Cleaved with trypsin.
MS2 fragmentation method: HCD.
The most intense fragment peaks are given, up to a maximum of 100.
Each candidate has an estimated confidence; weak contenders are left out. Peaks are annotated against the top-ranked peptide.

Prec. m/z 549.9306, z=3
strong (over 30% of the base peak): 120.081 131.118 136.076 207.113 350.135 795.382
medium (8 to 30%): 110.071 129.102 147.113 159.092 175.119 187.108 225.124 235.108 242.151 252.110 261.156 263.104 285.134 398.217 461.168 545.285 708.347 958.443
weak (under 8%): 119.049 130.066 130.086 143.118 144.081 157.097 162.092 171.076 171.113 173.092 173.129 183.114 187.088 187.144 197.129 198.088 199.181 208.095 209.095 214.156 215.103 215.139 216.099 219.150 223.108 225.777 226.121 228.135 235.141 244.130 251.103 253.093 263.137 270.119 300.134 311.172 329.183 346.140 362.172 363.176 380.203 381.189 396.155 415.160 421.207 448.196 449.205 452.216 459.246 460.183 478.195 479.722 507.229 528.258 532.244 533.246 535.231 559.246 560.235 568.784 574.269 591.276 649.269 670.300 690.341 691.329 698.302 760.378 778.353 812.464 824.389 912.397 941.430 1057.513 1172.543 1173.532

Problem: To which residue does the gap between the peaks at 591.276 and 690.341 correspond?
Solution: The residue mass of valine (V) is 99.068, which matches the gap of 99.065.

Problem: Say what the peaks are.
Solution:
147.113  y1
261.156  y2
398.217  y3
545.285  y4
708.347  y5
795.382  y6
958.443  y7
479.722  y7(2+)
1057.513  y8
1172.543  y9
242.151  b2
329.183  b3
591.276  b5
690.341  b6
129.102  y1-H2O
130.086  y1-NH3
244.130  y2-NH3
380.203  y3-H2O
381.189  y3-NH3
528.258  y4-NH3
778.353  y6-NH3
225.124  b2-NH3
311.172  b3-H2O
214.156  a2
187.108  DV-CO internal
198.088  QS-H2O internal
207.113  SF-CO internal
215.103  DV internal
216.099  QS internal
223.108  YS-CO internal
235.108  SF internal
251.103  YS internal
252.110  HN internal
263.104  FD internal
285.134  FH internal
350.135  SFD internal
362.172  FDV internal
448.196  YFH internal
449.205  SFDV internal
478.195  QSFD internal
535.231  SYFH internal
110.071  Imm-H
120.081  Imm-F
136.076  Imm-Y

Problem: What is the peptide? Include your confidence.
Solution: LQSFDVYSYFHNK
Assignment confidence: 99%

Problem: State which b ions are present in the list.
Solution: b2, b3, b5 and b6.